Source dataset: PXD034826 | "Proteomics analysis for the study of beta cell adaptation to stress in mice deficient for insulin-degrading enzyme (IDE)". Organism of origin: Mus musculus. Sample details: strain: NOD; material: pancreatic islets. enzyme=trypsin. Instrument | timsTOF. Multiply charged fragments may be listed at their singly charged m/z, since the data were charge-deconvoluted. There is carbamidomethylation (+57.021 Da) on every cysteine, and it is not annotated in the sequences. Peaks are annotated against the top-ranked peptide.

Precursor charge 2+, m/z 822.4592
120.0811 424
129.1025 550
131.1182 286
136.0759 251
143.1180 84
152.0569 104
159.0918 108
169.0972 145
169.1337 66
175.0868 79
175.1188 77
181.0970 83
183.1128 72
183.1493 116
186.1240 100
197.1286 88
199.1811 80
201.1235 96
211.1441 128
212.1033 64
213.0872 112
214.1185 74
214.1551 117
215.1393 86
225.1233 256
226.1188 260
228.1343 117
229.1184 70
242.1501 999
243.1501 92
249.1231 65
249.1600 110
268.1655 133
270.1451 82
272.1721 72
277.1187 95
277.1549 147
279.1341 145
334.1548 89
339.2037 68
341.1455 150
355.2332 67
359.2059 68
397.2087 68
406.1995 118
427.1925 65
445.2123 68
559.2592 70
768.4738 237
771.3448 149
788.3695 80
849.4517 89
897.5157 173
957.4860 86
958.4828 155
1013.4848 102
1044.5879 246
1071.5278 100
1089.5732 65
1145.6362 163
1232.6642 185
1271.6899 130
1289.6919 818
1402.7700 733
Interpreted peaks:
y7 768.4738
y8 +E 897.5157
y9 +F 1044.5879
y10 +T 1145.6362
y11 +S 1232.6642
y12 +G 1289.6919
y13 +I 1402.7700
b2 +IQ 242.1501
b3 +I 355.2332
b10 1089.5732
y12-18 1271.6899
b2-17 225.1233
a2 214.1551
internal-PI-28 183.1493
internal-NV-28 186.1240
internal-PI 211.1441
internal-NV 214.1185
internal-IN 228.1343
internal-TF 249.1231
internal-FE 277.1187
immonium F 120.0811
Sequences that fit:
#1 IQIGSTFEGRPINVL (very strong, 99%)
Elemental formula: C74H122N20O22
Mass error: -0.2 ppm
Intensity explained: 51%
Protein's organism: Mus musculus
Residues the ladder does not order: I1-Q2, G9-R10, P11-L15